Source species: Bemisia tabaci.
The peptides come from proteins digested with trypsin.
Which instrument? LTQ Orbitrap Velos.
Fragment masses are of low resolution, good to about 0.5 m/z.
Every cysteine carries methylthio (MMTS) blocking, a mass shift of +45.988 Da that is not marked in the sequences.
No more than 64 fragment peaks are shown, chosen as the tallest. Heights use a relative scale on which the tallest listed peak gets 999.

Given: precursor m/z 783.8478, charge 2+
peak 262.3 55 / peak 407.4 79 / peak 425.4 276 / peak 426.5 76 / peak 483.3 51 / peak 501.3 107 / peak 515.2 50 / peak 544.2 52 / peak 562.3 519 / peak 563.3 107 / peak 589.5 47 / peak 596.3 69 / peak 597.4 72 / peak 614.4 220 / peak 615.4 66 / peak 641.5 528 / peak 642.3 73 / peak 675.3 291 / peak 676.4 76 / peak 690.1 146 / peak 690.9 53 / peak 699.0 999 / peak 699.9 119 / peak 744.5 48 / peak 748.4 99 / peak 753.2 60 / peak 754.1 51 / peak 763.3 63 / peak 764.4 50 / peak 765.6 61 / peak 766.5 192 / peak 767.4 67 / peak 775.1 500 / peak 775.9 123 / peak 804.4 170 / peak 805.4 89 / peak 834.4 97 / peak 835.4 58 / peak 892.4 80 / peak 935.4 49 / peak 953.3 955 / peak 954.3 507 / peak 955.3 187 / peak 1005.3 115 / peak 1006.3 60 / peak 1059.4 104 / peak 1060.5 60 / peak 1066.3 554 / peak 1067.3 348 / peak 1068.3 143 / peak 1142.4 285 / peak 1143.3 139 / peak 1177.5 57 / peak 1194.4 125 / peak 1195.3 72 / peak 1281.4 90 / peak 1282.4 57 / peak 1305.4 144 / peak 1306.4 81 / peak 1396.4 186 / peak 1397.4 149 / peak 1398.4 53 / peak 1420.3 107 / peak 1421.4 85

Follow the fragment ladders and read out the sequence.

The precursor's neutral mass is 1565.681 Da, given m/z 783.8478 and charge 2+.

The y-ion series, read from the C-terminus, with a start of 19.018 (water plus a proton):
y(n) 562.3: +543.3 = a gap (residues unknown)
y(n) 675.3: +113.0 = L/I
y(n) 804.4: +129.1 = E
y(n) 953.3: +148.9 = C(+45.99)
y(n) 1066.3: +113.0 = L/I
y(n) 1194.4: +128.1 = K/Q
y(n) 1281.4: +87.0 = S
y(n) 1396.4: +115.0 = D
From the last y ion to the intact peptide (MH+): 170.3 = a gap that may be A + V, or G + L/I (this step gives no order)

We read the b series from the N-terminus, starting from a proton (1.007):
b(n) 501.3: +500.3 = a gap (residues unknown)
b(n) 614.4: +113.1 = L/I
b(n) 763.3: +148.9 = C(+45.99)
b(n) 892.4: +129.1 = E
b(n) 1005.3: +112.9 = L/I
b(n) 1142.4: +137.1 = H
b(n) 1305.4: +163.0 = Y
b(n) 1420.3: +114.9 = D
(MH+ - H2O) less the final b ion: 128.4 = K/Q

From these steps alone: (170.3 Da)DS(K/Q)LCELHYD(K/Q). L = Leu or Ile.

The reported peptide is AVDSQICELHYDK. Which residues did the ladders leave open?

AV accounts for the 170.3 gap (calc. 170.106).
Whole peptide: calculated 1565.685 Da, measured 1565.681.

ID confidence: 0.99
Assigned peaks: y11++ at 699.0 | y7 at 953.3 | y8 at 1066.3 | y10++ at 641.5 | y4 at 562.3 | y7 M+1 at 954.3 | precursor-H2O++ at 775.1 | y8 M+1 at 1067.3 | y5 at 675.3 | b10 at 1142.4 | b6 at 614.4 | y11 at 1396.4 | y6 at 804.4 | y11 M+1 at 1397.4 | b11 at 1305.4 | b10 M+1 at 1143.3 | y9 at 1194.4 | b9 at 1005.3 | b12 at 1420.3 | y4 M+1 at 563.3 | b5 at 501.3 | y12++ at 748.4 | y10 at 1281.4 | y6 M+1 at 805.4 | b12 M+1 at 1421.4 | b11 M+1 at 1306.4 | b8 at 892.4 | y5 M+1 at 676.4 | y9 M+1 at 1195.3 | b6-H2O at 596.3 | b6 M+1 at 615.4 | b7 at 763.3 | b9 M+1 at 1006.3 | y10 M+1 at 1282.4 | y9-NH3 at 1177.5 | y4-H2O at 544.2 | y7-H2O at 935.4